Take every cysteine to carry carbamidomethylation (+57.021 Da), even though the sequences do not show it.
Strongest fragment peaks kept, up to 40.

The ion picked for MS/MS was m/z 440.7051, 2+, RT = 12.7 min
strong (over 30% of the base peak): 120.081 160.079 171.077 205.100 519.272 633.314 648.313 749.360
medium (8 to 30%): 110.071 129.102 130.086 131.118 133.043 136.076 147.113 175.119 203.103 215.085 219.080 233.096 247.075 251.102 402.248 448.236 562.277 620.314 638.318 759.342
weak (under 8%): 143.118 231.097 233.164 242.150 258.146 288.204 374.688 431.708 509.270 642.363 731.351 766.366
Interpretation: MTEACIR [high, 99%]
Chemical formula: C34H61N11O12S2
Calculated monoisotopic mass: 879.3943 Da
Observed mass: 879.396 Da
Order taken from the database: none
Peaks accounted for: 175.119 = y1; 288.204 = y2; 448.236 = y3; 519.272 = y4; 648.313 = y5; 749.360 = y6; 233.096 = b2; 731.351 = y6-H2O; 215.085 = b2-H2O; 205.100 = a2; 203.103 = int(TE-CO); 231.097 = int(TE); 133.043 = immonium C(cam)

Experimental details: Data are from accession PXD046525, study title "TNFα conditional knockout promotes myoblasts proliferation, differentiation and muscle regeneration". Species sampled: Mus musculus. Sample conditions: material: primary myoblasts; genotype: floxed control (Tnf flox); time: 2 days differentiation; extract: cytoplasmic protein fraction. Enzyme: trypsin. Acquired on Orbitrap Exploris 480 with HCD.